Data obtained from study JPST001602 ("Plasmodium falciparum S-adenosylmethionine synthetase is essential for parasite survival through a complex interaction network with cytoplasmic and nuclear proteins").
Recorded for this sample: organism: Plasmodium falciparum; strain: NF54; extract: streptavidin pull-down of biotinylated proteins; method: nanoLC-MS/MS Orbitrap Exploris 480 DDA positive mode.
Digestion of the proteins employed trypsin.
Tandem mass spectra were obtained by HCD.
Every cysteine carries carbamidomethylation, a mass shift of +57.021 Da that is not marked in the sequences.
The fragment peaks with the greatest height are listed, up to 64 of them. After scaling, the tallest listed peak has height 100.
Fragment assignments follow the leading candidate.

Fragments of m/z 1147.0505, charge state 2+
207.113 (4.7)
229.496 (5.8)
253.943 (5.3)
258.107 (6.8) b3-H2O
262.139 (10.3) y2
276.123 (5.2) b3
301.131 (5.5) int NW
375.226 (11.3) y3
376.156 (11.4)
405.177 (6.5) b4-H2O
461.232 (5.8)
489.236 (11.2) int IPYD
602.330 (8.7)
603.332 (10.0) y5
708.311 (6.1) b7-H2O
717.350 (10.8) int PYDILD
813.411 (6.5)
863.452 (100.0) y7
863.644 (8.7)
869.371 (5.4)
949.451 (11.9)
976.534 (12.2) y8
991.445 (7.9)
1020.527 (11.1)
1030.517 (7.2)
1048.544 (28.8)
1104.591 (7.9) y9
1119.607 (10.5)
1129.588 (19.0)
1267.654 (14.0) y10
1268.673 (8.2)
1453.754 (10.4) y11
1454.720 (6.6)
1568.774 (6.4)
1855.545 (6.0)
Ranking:
  TSSFMTANWYQIPYDILDK | 0.99
Modified residues: none
Elemental formula: C106H153N23O32S
Theoretical neutral mass: 2292.0773 Da
Mass error: +4.0 ppm
Share of listed intensity explained: 55%
Bond coverage: 9 of 18
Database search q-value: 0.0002
Order not shown by the fragments: T1-S3, F4-N8, P13-Y14, D15-I16, D18-K19